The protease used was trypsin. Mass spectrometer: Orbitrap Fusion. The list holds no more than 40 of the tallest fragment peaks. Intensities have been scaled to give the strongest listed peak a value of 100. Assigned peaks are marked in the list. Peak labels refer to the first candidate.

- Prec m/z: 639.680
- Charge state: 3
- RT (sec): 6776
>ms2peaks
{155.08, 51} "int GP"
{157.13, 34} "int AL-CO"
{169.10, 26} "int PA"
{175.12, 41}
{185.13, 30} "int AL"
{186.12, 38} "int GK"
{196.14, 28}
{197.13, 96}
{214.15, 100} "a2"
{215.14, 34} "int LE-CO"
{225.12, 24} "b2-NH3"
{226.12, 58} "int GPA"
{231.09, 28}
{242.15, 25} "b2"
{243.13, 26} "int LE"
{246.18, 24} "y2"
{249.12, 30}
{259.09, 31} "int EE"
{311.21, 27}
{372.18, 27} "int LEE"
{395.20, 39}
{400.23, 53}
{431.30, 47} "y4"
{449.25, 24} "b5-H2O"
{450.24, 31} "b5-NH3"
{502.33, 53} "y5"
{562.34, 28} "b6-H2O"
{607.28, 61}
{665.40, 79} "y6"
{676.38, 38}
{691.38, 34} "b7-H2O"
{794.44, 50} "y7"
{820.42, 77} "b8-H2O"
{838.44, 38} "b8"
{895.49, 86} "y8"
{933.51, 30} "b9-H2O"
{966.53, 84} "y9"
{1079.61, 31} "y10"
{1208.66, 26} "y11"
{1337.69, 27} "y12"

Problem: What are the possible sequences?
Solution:
- QIGPALEELATEYAGKVK (99%)

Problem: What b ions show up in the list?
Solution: b2 and b8.

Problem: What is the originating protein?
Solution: Thioredoxin (trx, Q5LLP8, Ruegeria pomeroyi), residues 36 to 53.

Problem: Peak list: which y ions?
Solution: y2, y4, y5, y6, y7, y8, y9, y10, y11 and y12.